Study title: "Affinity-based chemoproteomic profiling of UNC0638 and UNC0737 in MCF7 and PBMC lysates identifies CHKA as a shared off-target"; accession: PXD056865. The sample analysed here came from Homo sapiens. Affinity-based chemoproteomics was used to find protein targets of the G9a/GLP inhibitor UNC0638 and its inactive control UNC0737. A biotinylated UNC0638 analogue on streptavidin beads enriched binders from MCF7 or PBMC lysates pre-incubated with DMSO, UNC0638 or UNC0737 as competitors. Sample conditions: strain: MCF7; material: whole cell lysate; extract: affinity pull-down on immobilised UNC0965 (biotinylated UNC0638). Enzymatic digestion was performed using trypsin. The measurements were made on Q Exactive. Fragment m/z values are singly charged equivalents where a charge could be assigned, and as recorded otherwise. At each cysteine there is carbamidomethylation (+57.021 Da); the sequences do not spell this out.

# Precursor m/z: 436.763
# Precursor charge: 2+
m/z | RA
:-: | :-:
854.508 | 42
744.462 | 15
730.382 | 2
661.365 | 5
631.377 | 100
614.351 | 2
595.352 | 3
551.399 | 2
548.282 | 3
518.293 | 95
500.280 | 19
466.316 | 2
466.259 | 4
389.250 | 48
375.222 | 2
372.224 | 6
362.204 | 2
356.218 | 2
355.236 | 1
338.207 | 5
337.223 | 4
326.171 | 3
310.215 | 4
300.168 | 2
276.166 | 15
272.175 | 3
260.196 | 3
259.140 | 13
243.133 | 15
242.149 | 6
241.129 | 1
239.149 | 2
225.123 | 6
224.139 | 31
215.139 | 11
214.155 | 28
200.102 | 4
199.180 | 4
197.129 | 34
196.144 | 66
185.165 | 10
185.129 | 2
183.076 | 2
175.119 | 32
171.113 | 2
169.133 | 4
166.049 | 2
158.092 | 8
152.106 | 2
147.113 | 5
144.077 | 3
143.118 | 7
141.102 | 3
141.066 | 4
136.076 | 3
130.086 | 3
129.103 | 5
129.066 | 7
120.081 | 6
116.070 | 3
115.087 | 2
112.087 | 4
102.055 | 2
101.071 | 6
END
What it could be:
1. QLIELTR [near certain, 99%]
PTMs: none; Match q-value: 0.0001; Protein: Hyaluronan mediated motility receptor (HMMR, O75330); Species: Homo sapiens; Precursor neutral mass: 871.511 Da
Peak labels:
m/z 101.071: a1
m/z 102.055: Imm-E
m/z 112.087: Imm-R-NH3
m/z 158.092: y1-NH3
m/z 175.119: y1
m/z 197.129: internal LT-H2O
m/z 214.155: a2
m/z 215.139: internal LT
m/z 224.139: b2-H2O
m/z 225.123: b2-NH3
m/z 242.149: b2
m/z 243.133: internal IE
m/z 259.140: y2-NH3
m/z 276.166: y2
m/z 337.223: b3-H2O
m/z 338.207: b3-NH3
m/z 355.236: b3
m/z 356.218: internal LIE
m/z 372.224: y3-NH3
m/z 389.250: y3
m/z 500.280: y4-H2O
m/z 518.293: y4
m/z 614.351: y5-NH3
m/z 631.377: y5
m/z 744.462: y6